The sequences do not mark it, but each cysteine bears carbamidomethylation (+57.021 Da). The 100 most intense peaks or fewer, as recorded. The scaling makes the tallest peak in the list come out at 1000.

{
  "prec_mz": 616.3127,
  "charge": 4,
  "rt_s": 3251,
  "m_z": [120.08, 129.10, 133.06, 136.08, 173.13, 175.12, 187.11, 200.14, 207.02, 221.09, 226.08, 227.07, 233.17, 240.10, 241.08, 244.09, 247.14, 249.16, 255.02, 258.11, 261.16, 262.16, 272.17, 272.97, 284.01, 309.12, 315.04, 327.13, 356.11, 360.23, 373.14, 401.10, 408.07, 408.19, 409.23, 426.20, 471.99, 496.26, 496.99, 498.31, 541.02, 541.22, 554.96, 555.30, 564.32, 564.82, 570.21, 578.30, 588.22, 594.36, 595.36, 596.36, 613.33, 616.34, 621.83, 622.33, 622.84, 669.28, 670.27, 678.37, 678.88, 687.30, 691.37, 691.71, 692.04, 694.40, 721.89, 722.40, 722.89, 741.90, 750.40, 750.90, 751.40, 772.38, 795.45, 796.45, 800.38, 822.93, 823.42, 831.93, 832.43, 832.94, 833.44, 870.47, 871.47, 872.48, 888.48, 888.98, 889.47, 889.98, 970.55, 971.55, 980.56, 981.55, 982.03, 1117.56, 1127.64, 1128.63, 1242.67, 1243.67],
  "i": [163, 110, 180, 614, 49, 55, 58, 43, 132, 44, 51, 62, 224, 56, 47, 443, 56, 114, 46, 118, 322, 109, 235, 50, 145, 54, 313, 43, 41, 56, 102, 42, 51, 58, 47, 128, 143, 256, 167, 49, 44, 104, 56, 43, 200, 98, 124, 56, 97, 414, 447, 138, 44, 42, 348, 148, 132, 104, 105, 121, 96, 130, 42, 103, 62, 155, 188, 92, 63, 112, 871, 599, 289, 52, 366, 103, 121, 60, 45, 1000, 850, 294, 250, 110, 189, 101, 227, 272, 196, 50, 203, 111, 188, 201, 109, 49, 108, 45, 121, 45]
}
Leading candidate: DQEQSVIYGSIDFGKTVVSHPR
Match confidence: 99%
Close rivals: none in contention
Mods: none; Theoretical neutral mass: 2461.2238 Da; Error: -0.8 ppm; Explained intensity: 66%; From protein: Clustered mitochondria protein homolog (CLUH, O75153); Taxon: Homo sapiens; Precursor neutral mass: 2461.222 Da
Assigned peaks: y1 175.12, y2 272.17, y3 409.23, y4 496.26, y6 694.40, y7 795.45, y9 980.56, y10 1127.64, y10^2+ 564.32, y11 1242.67, y11^2+ 621.83, y12^2+ 678.37, y13^2+ 721.89, y14^2+ 750.40, y15^2+ 831.93, y15^3+ 554.96, y16^2+ 888.48, b2 244.09, b3 373.14, b5 588.22, b6 687.30, b7 800.38, y14-NH3^2+ 741.90, y15-H2O^2+ 822.93, y15-NH3^2+ 823.42, b2-H2O 226.08, b2-NH3 227.07, b3-NH3 356.11, b5-H2O 570.21, b6-H2O 669.28, b6-NH3 670.27, a7 772.38, int SV 187.11, int YG 221.09, int QE-H2O 240.10, int QE 258.11, immonium F 120.08, immonium Y 136.08, y15^3+ 13C 555.30, y10^2+ 13C 564.82, y11^2+ 13C 622.33, y11^2+ 13C2 622.84, y12^2+ 13C 678.88, y14^2+ 13C 750.90, y14^2+ 13C2 751.40, y7 13C 796.45, y15^2+ 13C 832.43, y15^2+ 13C2 832.94, y15^2+ 13C3 833.44, y16^2+ 13C 888.98, y16^2+ 13C2 889.47, y16^2+ 13C3 889.98, y11 13C 1243.67

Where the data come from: Sample origin: Homo sapiens. Digest: trypsin. Spectra were acquired by HCD fragmentation.